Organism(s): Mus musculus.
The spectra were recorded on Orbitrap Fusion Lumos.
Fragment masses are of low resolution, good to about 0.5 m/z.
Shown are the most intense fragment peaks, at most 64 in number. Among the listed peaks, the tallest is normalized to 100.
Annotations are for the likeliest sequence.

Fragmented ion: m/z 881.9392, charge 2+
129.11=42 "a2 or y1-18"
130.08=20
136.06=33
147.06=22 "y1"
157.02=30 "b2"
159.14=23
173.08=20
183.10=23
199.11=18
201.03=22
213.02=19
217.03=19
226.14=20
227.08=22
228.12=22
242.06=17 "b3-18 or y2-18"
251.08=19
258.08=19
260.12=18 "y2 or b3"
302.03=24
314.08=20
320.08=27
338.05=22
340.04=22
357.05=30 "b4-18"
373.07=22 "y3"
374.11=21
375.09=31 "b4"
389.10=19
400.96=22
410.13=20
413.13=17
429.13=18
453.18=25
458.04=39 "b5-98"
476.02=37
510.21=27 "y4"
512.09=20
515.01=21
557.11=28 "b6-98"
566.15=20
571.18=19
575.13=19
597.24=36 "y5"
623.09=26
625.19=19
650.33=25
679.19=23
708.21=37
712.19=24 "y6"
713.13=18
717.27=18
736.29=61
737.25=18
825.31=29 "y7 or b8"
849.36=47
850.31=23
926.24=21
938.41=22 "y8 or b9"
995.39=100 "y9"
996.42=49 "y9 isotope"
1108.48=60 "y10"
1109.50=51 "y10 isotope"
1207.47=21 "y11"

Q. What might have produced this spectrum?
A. GVCDT[Phospho]VLGLLDSHLIK
Match confidence: confident

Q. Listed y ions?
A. y1, y3, y4, y5, y6, y9, y10 and y11.

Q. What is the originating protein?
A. 14-3-3 protein sigma (Sfn, O70456), residues 94 to 109.

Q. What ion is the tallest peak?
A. Ion y9 is the peak at m/z 995.39: the last 9 residues (GLLDSHLIK), charge 1+.